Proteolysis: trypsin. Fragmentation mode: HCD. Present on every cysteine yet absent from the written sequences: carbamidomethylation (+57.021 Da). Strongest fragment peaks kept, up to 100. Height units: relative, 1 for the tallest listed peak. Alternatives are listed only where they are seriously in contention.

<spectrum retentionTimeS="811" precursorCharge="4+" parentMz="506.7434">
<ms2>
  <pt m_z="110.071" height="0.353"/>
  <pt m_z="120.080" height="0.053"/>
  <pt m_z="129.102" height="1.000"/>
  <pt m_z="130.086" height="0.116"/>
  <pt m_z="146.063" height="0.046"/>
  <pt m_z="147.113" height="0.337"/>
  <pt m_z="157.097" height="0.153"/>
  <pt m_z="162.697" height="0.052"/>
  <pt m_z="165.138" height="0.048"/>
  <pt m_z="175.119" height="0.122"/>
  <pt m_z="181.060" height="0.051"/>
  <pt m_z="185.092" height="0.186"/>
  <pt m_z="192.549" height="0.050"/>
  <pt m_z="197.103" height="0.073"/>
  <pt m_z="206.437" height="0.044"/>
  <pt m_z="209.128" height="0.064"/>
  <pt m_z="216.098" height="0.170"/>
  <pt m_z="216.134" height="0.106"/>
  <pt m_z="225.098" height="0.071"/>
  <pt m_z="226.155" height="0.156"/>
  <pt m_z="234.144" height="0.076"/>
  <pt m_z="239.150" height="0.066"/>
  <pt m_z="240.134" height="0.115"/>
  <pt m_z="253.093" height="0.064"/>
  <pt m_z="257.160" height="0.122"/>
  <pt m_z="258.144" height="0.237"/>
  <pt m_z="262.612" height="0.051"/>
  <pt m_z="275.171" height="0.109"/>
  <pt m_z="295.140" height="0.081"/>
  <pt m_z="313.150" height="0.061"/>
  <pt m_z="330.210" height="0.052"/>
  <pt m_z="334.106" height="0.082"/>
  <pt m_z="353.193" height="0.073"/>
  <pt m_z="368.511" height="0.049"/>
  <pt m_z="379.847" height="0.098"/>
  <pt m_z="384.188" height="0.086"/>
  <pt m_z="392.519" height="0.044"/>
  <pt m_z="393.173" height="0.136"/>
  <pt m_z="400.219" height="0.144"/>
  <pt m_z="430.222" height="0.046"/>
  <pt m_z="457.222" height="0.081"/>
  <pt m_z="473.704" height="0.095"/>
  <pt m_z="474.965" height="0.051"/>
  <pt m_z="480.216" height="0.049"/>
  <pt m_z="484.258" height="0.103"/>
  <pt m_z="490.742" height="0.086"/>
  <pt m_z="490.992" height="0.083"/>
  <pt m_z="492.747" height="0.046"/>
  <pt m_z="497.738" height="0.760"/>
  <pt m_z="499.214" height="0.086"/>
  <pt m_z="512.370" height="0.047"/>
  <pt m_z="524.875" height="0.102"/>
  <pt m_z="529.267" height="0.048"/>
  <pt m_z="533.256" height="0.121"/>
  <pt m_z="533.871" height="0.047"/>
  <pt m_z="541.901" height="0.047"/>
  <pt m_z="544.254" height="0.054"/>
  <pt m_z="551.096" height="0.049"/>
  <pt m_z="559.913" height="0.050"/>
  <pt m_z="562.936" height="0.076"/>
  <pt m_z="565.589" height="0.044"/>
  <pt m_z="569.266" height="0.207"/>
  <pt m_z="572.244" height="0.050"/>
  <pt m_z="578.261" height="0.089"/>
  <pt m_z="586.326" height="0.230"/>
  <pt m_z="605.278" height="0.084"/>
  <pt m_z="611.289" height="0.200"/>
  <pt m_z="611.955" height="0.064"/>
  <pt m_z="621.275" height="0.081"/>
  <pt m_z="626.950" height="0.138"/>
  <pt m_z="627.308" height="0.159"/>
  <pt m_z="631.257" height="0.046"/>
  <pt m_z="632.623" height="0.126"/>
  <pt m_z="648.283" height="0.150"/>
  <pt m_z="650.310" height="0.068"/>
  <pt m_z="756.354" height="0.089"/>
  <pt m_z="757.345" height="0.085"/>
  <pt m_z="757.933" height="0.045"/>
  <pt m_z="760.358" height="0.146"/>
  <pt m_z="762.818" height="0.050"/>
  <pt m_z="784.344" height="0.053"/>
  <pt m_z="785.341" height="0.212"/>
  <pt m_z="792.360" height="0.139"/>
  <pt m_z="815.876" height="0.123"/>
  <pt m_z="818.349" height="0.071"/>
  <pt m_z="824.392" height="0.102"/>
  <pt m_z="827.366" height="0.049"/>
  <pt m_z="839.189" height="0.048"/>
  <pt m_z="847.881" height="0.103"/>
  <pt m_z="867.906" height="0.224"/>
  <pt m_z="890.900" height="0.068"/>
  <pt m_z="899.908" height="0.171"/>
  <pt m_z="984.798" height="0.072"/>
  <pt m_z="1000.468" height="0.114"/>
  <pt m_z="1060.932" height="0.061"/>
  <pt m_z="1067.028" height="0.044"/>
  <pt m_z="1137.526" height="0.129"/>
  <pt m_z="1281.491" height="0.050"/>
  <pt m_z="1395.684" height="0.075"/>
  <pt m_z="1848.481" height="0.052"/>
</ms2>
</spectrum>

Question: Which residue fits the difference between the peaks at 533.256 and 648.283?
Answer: They sit 115.027 apart, and that matches aspartate (D) (residue mass 115.027).

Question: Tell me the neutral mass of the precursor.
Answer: It is 2022.944 Da, since (m/z − 1.00728) × 4 gives that value.

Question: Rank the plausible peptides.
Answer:
#1 KPSQADM[Oxidation]LHSKHDEEQK, very strong

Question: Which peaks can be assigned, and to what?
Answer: 147.113: y1, 275.171: y2, 533.256: y4, 648.283: y5, 785.341: y6, 393.173: y6 2+, 457.222: y7 2+, 1000.468: y8, 1137.526: y9, 569.266: y9 2+, 379.847: y9 3+, 792.360: y13 2+, 899.908: y15 2+, 632.623: y16 3+, 226.155: b2, 157.097: b3 2+, 627.308: b6, 129.102: y1-H2O, 130.086: y1-NH3, 257.160: y2-H2O, 258.144: y2-NH3, 631.257: y5-NH3, 760.358: y13-CH4SO 2+, 847.881: y14-NH3 2+, 867.906: y15-CH4SO 2+, 890.900: y15-H2O 2+, 209.128: b2-NH3, 490.742: parent-CH4SO 4+, 295.140: int(PSQ-H2O), 313.150: int(PSQ), 334.106: int(ADM[Oxidation]), 353.193: int(HSK), 384.188: int(PSQA), 499.214: int(PSQAD), 110.071: imm. H, 490.992: parent-CH4SO 4+ iso1

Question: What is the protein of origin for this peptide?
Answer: Ermin (ERMN, Q8TAM6), residues 164 to 180.

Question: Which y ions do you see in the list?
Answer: y1, y2, y4, y5, y6, y7, y8, y9, y13, y15 and y16.

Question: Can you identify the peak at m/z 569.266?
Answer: m/z 569.266: y9 2+, the last 9 residues (HSKHDEEQK), charge 2+.

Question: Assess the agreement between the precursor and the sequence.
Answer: Computed m/z 506.7430, giving +0.8 ppm error.